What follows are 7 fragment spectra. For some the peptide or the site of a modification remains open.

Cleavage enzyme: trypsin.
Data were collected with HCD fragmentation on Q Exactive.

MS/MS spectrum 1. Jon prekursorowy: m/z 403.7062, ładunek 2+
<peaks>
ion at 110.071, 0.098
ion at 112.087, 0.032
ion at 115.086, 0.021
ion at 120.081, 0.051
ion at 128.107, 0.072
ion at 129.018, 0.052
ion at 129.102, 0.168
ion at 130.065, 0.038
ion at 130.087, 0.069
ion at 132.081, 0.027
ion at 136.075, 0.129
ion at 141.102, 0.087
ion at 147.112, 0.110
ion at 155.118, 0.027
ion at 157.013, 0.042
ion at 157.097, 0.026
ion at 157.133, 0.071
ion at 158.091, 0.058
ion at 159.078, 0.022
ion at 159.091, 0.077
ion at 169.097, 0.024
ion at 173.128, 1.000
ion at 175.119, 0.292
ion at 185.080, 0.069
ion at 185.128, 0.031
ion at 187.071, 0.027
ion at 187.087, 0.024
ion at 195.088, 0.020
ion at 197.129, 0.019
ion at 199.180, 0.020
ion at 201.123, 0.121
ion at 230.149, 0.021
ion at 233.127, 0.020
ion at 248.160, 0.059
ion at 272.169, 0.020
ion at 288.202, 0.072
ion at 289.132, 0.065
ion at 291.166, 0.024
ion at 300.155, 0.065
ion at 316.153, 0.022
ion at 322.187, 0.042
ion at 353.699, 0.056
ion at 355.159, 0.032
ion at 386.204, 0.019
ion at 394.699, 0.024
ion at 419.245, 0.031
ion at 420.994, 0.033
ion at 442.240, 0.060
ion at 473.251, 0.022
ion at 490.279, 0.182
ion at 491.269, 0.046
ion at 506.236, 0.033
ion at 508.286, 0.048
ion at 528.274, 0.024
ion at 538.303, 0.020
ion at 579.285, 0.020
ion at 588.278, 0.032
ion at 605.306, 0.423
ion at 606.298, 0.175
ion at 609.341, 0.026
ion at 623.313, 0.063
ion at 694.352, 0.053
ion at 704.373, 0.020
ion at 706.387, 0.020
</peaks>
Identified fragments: {"147.11": "y(1)", "248.16": "y(2)", "491.27": "y(4)", "606.30": "y(5)", "201.12": "b(2)", "316.15": "b(3)", "129.10": "y(1)-H2O", "130.09": "y(1)-NH3", "230.15": "y(2)-H2O", "473.25": "y(4)-H2O", "588.28": "y(5)-H2O", "355.16": "b(4)-H2O", "173.13": "a(2)", "394.70": "precursor-H2O^2+", "159.09": "immonium W"}
Hits:
* SLDGWTK: 80%

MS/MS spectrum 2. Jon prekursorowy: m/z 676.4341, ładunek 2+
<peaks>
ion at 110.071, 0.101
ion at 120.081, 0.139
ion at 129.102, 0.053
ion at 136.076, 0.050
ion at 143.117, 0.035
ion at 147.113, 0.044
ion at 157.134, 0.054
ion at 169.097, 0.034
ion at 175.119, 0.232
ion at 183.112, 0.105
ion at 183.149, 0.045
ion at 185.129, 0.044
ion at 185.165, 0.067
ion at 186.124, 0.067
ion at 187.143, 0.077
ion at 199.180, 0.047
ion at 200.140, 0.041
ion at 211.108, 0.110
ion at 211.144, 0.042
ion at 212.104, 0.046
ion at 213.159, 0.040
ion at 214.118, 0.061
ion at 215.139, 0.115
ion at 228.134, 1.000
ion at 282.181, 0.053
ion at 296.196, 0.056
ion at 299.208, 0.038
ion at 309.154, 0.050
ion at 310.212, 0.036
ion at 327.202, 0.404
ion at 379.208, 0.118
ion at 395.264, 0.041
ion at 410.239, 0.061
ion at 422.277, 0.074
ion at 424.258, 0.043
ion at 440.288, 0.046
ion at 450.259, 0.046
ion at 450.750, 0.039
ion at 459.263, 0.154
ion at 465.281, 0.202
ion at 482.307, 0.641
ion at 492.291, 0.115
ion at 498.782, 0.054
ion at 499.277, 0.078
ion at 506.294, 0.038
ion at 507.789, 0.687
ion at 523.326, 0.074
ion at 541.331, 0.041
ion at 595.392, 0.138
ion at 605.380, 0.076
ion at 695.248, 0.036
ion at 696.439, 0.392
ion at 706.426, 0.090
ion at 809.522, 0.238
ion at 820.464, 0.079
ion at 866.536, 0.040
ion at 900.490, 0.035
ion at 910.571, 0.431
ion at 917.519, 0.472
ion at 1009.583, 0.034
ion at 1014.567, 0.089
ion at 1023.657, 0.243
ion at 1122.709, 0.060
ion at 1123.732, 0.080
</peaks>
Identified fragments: {"175.12": "y(1)", "482.31": "y(4)", "595.39": "y(5)", "696.44": "y(6)", "809.52": "y(7)", "910.57": "y(8)", "1023.66": "y(9)", "228.13": "b(2)", "327.20": "b(3)", "440.29": "b(4)", "541.33": "b(5)", "465.28": "y(4)-NH3", "211.11": "b(2)-NH3", "422.28": "b(4)-H2O", "523.33": "b(5)-H2O", "200.14": "a(2)", "299.21": "a(3)", "183.15": "int(IP-CO)", "185.17": "int(VL-CO)", "186.12": "int(NV-CO)", "187.14": "int(LT-CO)", "211.14": "int(IP)", "213.16": "int(VL)", "214.12": "int(NV)", "215.14": "int(LT)"}
Hits:
* LNVLTITIPPLR picked at isotope +2: 99%
Elemental formula: C63H112N16O16
Calculated monoisotopic mass: 1348.8442 Da
Share of listed intensity explained: 58%
Backbone bonds with an ion: 8 of 11

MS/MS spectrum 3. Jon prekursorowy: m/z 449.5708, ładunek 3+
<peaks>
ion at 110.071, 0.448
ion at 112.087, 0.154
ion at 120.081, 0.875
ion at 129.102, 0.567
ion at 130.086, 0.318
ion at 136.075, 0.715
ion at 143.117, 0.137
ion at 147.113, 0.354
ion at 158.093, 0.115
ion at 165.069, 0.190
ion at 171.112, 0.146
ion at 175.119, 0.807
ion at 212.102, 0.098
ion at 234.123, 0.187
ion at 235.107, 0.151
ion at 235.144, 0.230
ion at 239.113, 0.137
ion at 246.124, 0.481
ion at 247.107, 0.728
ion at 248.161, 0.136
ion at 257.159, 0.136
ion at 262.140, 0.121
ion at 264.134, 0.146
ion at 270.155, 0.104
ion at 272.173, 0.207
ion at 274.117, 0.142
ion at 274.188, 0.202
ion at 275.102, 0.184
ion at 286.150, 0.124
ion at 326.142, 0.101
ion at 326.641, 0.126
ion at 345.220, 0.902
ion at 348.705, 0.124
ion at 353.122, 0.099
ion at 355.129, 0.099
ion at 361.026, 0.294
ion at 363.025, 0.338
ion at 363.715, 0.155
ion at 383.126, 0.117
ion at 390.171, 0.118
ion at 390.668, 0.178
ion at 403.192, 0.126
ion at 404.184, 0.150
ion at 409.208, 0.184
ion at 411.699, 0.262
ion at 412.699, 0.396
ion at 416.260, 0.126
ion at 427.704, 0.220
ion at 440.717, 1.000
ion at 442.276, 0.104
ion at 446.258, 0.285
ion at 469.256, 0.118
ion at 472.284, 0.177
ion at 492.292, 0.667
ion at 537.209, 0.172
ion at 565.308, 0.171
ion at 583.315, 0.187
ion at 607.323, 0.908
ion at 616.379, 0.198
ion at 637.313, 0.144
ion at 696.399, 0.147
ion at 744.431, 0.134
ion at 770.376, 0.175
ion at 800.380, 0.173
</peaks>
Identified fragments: {"147.11": "y(1)", "248.16": "y(2)", "446.26": "y(4)", "583.32": "y(5)", "696.40": "y(6)", "348.71": "y(6)^2+", "537.21": "b(4)", "129.10": "y(1)-H2O", "130.09": "y(1)-NH3", "565.31": "y(5)-H2O", "212.10": "b(2)-CH4SO", "326.14": "b(3)-CH4SO", "110.07": "immonium H", "120.08": "immonium F"}
Hits:
* M(ox)QNFILHTPTK picked at isotope +1: 90%
Elemental formula: C60H96N16O17S
Calculated monoisotopic mass: 1344.6860 Da
Share of listed intensity explained: 23%
Backbone bonds with an ion: 6 of 10

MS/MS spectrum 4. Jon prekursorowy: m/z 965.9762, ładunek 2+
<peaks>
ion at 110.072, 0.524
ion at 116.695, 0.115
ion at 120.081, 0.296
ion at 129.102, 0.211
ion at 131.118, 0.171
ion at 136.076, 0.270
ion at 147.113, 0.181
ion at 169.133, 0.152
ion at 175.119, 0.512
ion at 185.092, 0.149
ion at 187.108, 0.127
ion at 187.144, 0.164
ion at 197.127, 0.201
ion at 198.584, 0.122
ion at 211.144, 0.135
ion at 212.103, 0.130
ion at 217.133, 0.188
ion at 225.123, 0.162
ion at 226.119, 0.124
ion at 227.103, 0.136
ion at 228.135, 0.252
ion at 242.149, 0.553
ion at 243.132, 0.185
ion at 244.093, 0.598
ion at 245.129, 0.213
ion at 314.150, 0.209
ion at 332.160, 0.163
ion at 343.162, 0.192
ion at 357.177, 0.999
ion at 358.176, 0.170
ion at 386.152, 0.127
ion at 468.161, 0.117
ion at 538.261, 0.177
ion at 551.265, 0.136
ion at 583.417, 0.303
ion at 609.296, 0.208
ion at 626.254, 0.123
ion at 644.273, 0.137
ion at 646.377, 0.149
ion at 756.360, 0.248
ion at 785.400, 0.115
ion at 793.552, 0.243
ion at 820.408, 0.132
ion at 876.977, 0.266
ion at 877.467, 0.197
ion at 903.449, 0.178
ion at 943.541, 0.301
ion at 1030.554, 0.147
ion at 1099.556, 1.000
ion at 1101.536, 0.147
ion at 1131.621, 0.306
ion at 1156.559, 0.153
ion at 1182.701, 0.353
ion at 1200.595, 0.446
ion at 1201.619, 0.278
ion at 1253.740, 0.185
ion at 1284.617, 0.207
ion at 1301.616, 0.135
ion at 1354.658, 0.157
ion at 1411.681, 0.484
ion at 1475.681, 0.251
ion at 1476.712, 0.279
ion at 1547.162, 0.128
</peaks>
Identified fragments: {"175.12": "y(1)", "538.26": "y(4)", "609.30": "y(5)", "756.36": "y(6)", "903.45": "y(7)", "1099.56": "y(9)", "1200.60": "y(10)", "1475.68": "y(13)", "242.15": "b(2)", "357.18": "b(3)", "225.12": "b(2)-NH3", "228.14": "int(VGA)", "343.16": "int(QDV)", "120.08": "immonium F"}
Hits:
* IQDVGAM(ox)TPVFFAFTDR: 99%
Elemental formula: C88H131N21O26S
Calculated monoisotopic mass: 1929.9295 Da
Share of listed intensity explained: 36%
Backbone bonds with an ion: 10 of 16

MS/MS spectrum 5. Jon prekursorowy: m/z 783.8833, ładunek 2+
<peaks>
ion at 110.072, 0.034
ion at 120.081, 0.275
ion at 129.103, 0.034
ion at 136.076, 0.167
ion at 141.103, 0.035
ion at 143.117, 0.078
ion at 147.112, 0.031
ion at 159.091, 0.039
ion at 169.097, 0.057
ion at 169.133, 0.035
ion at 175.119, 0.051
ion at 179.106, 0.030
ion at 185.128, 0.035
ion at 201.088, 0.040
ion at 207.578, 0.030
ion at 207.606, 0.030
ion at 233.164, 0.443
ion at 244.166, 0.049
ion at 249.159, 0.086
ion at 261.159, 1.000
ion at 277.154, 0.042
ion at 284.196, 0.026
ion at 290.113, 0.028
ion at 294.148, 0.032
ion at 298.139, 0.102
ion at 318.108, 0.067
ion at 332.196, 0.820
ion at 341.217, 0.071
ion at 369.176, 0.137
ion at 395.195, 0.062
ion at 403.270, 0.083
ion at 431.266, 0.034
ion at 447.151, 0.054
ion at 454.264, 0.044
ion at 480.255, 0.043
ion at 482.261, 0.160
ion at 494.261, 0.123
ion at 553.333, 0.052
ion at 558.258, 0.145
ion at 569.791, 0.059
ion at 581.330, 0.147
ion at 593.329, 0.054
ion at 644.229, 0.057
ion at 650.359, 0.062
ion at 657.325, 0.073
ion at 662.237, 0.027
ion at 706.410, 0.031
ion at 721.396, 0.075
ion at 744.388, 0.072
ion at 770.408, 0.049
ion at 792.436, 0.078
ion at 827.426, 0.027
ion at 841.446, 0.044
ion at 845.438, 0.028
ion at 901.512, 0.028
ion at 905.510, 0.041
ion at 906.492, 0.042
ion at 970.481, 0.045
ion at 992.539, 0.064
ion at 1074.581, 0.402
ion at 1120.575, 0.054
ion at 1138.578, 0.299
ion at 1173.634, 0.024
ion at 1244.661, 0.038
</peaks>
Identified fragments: {"175.12": "y(1)", "480.26": "y(4)", "593.33": "y(5)", "650.36": "y(6)", "721.40": "y(7)", "792.44": "y(8)", "905.51": "y(9)", "992.54": "y(10)", "318.11": "b(3)", "447.15": "b(4)", "662.24": "b(6)", "644.23": "b(6)-H2O", "290.11": "a(3)", "136.08": "immonium Y"}
Hits:
* GN(-nh3)YEQSLAAGIAAYR: 40%

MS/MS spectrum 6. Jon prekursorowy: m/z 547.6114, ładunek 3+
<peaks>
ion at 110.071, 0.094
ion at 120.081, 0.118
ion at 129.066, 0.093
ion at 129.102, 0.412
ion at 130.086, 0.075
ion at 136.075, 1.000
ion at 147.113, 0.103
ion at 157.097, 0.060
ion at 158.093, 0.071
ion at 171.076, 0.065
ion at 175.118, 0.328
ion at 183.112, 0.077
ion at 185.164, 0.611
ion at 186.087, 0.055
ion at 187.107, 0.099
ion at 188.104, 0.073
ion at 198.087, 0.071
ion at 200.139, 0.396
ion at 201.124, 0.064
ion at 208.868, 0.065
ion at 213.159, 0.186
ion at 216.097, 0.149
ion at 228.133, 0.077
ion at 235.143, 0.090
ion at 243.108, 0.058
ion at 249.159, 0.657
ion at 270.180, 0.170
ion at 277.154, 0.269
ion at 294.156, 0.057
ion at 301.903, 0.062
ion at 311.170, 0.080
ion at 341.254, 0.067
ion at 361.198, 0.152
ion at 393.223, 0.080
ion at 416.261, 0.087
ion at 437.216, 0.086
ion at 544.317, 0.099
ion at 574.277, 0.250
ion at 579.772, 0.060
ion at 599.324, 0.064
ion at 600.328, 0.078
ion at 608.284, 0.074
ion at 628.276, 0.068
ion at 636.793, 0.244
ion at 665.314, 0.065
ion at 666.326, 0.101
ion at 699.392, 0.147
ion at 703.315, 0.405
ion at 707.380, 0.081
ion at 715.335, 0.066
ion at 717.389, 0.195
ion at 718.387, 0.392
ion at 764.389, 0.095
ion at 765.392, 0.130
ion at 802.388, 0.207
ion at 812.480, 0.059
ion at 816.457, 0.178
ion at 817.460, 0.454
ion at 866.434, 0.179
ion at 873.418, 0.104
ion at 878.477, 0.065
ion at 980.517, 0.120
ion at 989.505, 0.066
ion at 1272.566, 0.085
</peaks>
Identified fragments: {"175.12": "y(1)", "437.22": "y(3)", "574.28": "y(4)", "703.32": "y(5)", "802.39": "y(6)", "873.42": "y(7)", "579.77": "y(11)^2+", "608.28": "y(12)^2+", "1272.57": "y(13)", "636.79": "y(13)^2+", "213.16": "b(2)", "270.18": "b(3)", "158.09": "y(1)-NH3", "628.28": "y(13)-NH3^2+", "185.16": "a(2)", "243.11": "int(GNA)", "110.07": "immonium H"}
Hits:
* VIGVGGGGGNAVEHM(diox)VR: 85%
Elemental formula: C67H113N23O23S
Calculated monoisotopic mass: 1639.8100 Da
Share of listed intensity explained: 30%
Backbone bonds with an ion: 11 of 16

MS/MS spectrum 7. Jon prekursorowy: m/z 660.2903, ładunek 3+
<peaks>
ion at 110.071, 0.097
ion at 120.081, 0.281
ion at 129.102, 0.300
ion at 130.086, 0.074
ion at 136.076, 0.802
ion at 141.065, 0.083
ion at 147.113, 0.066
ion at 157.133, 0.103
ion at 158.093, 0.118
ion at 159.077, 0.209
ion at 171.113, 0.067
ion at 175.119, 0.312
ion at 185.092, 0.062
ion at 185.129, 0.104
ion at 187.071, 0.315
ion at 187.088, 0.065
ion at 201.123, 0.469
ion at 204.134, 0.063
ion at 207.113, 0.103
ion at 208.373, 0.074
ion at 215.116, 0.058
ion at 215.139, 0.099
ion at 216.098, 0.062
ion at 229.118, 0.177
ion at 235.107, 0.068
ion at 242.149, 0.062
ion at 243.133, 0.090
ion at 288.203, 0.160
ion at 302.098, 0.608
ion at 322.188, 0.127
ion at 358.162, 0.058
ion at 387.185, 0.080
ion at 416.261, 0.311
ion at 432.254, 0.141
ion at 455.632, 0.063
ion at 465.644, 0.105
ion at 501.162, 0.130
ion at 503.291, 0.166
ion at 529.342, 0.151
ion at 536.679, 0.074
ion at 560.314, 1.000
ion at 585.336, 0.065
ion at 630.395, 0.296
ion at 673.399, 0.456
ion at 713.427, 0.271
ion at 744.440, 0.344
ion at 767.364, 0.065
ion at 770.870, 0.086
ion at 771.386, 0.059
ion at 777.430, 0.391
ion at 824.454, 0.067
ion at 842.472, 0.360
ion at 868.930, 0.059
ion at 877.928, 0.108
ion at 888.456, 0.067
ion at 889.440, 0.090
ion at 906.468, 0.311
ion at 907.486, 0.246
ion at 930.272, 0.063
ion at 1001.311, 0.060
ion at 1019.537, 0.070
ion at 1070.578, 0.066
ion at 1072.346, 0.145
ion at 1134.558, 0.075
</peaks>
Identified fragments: {"175.12": "y(1)", "432.25": "y(4)", "503.29": "y(5)", "560.31": "y(6)", "673.40": "y(7)", "744.44": "y(8)", "907.49": "y(9)", "930.27": "b(7)", "465.64": "b(7)^2+", "1001.31": "b(8)", "501.16": "b(8)^2+", "1072.35": "b(9)", "536.68": "b(9)^2+", "158.09": "y(1)-NH3", "215.12": "y(2)-NH3", "216.10": "int(GAS)", "242.15": "int(ALG)", "120.08": "immonium F", "136.08": "immonium Y"}
Hits:
* FKNDDEQAAYALGASLGR with an iron(III) ion in place of three protons (+52.911 Da) (unlocalised): 90%